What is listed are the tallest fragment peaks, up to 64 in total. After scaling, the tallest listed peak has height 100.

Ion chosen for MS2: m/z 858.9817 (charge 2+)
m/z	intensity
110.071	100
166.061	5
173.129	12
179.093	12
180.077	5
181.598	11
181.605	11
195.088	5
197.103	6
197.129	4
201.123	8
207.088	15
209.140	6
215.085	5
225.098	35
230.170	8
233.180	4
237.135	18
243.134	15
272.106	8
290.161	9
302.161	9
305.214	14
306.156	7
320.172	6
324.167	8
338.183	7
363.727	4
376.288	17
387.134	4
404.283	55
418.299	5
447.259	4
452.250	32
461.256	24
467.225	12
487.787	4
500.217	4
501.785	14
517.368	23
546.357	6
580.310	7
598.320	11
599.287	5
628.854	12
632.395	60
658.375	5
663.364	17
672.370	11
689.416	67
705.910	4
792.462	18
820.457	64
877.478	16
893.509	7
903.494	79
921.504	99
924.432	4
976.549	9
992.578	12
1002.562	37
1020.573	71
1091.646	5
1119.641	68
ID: (+304.21)-VLDGMTVVHSIEL (prob. 99%)
Chemical formula: C70[13C]7H130N16[15N]2O23S; Precursor mass error: +2.1 ppm; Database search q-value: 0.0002; Organism: Mus musculus; Precursor neutral mass: 1715.949 Da; Termini: one end was not made by the enzyme
Ions assigned: [(461.256, "y4"), (598.320, "y5"), (404.283, "b1"), (517.368, "b2"), (632.395, "b3"), (689.416, "b4"), (820.457, "b5"), (921.504, "b6"), (1020.573, "b7"), (1119.641, "b8"), (628.854, "b9++"), (672.370, "b10++"), (243.134, "y2-H2O"), (580.310, "y5-H2O"), (903.494, "b6-H2O"), (1002.562, "b7-H2O"), (663.364, "b10-H2O++"), (376.288, "a1"), (792.462, "a5"), (893.509, "a6"), (992.578, "a7"), (1091.646, "a8"), (173.129, "int TV-CO"), (197.103, "int HS-CO"), (201.123, "int TV"), (207.088, "int HS-H2O"), (209.140, "int VH-CO"), (225.098, "int HS"), (237.135, "int VH"), (306.156, "int VHS-H2O"), (320.172, "int HSI-H2O"), (324.167, "int VHS"), (338.183, "int HSI"), (467.225, "int HSIE"), (110.071, "imm. H"), (305.214, "cleaved tag")]

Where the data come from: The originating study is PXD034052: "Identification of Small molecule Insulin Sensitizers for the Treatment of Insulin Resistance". The biological source of the sample is Mus musculus. Sample details: multiplex: pooled TMTpro-16plex channels of mixed experimental conditions. The enzyme used for digestion was trypsin. The fragmentation method was HCD, and the measurements were made on Orbitrap Eclipse.